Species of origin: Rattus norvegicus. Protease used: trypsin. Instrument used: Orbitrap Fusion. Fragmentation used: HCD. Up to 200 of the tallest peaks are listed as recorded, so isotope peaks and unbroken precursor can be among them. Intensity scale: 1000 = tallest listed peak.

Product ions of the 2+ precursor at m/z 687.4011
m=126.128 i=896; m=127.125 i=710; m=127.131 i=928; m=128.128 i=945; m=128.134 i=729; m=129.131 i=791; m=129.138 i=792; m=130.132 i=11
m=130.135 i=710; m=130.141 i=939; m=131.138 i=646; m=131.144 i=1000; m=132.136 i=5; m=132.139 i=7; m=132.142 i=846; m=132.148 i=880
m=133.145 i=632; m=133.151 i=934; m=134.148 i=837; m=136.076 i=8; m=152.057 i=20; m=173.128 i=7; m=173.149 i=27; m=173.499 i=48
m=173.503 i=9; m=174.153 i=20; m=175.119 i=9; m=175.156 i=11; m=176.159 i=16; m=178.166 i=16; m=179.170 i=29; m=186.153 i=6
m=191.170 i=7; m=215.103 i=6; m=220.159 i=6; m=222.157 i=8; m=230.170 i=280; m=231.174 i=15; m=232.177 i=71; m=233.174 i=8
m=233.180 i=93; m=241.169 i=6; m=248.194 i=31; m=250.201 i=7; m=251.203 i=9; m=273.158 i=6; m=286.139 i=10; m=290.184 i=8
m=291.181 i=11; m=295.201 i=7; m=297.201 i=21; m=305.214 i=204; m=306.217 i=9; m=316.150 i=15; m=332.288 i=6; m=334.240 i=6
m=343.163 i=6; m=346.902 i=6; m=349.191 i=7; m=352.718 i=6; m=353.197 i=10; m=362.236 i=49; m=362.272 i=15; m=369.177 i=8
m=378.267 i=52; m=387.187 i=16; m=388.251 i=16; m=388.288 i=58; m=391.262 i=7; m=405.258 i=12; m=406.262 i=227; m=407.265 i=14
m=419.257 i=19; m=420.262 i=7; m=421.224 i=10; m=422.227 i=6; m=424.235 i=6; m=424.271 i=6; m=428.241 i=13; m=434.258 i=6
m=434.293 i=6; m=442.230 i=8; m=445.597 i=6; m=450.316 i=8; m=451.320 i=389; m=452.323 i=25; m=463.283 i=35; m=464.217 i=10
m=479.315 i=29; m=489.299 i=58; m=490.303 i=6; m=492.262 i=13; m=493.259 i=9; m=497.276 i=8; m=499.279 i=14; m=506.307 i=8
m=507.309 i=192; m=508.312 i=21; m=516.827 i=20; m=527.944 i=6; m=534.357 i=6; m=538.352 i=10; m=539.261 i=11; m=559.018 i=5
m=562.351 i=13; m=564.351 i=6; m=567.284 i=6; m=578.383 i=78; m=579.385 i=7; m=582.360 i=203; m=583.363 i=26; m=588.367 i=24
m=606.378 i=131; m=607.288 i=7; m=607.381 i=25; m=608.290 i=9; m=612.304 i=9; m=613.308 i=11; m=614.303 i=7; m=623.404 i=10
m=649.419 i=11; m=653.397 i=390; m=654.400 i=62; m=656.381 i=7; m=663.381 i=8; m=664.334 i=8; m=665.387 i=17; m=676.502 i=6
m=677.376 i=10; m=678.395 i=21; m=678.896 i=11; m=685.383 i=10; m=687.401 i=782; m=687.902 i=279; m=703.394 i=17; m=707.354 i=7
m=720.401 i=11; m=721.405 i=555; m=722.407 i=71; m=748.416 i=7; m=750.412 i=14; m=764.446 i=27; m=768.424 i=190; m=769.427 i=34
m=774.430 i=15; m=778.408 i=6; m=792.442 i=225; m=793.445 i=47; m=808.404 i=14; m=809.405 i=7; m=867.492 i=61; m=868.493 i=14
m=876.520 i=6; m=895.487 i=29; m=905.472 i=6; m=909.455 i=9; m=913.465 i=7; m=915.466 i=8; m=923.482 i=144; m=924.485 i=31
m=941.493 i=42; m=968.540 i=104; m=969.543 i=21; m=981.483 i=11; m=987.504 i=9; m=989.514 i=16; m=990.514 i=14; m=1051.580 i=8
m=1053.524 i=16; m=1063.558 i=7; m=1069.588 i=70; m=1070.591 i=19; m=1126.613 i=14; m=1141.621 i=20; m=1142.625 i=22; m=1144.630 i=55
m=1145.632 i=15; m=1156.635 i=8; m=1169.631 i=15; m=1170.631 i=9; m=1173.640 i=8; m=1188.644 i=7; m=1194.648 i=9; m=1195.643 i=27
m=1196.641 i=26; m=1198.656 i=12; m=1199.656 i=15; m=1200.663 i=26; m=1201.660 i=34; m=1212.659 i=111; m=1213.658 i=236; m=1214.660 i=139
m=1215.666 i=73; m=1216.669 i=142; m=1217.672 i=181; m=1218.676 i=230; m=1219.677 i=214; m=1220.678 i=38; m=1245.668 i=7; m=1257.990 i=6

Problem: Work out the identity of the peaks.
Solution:
y1+ +K[TMTpro]	451.32
y2+ +M	582.36
y3+ +A	653.40
y4+ +D	768.42
y5+ +V	867.49
y6+ +T	968.54
b1+ +[TMTpro]-T	406.26
b2+ +T	507.31
b3+ +V	606.38
b4+ +D	721.41
b5+ +A	792.44
b6+ +M	923.48
y1-NH3+	434.29
y2-H2O+	564.35
y4-H2O+	750.41
b2-H2O+	489.30
b3-H2O+	588.37
b4-H2O+	703.39
b5-H2O+	774.43
b6-H2O+	905.47
a1+	378.27
a2+	479.32
a3+	578.38
a5+	764.45
a6+	895.49
precursor-H2O++	678.40
precursor++	687.40
VD internal	215.10
VDA internal	286.14
TVD internal	316.15
TVDA internal	387.19
cleaved tag	305.21
tag reporter	126.13
tag reporter	127.13
tag reporter	127.13
tag reporter	128.13
tag reporter	128.13
tag reporter	129.13
tag reporter	129.14
tag reporter	130.13
tag reporter	130.14
tag reporter	130.14
tag reporter	131.14
tag reporter	131.14
tag reporter	132.14
tag reporter	132.14
tag reporter	132.14
tag reporter	132.15
tag reporter	133.15
tag reporter	133.15
tag reporter	134.15
cleaved tag isotope	306.22
b1+ isotope	407.27
y1+ isotope	452.32
b2-H2O+ isotope	490.30
b2+ isotope	508.31
a3+ isotope	579.39
y2+ isotope	583.36
b3+ isotope	607.38
y3+ isotope	654.40
precursor-H2O++ isotope	678.90
precursor++ isotope	687.90
b4+ isotope	722.41
y4+ isotope	769.43
b5+ isotope	793.45
y5+ isotope	868.49
b6+ isotope	924.49
y6+ isotope	969.54

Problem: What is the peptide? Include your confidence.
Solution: [TMTpro]-TTVDAMK[TMTpro] [99%]

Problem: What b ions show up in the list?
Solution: b1, b2, b3, b4, b5 and b6.